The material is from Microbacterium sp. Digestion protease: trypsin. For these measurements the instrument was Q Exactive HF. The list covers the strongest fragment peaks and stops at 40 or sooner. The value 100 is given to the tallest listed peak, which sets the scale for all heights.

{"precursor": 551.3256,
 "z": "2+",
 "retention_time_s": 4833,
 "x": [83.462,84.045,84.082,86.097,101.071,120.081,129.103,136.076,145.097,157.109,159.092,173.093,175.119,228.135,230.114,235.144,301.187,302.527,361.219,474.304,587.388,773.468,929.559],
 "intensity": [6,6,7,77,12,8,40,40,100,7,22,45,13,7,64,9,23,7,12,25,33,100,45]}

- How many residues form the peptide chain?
  It contains 10 residues.

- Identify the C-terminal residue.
  Arginine, R.

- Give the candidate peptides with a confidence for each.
  TAGVWLLSVR
Match probability: 0.99

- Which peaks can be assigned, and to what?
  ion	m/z
y1	175.119
y3	361.219
y4	474.304
y5	587.388
y6	773.468
y8	929.559
b2	173.093
b3	230.114
y1-18	157.109
a2	145.097
int AGV	228.135
imm L/I	86.097
imm W	159.092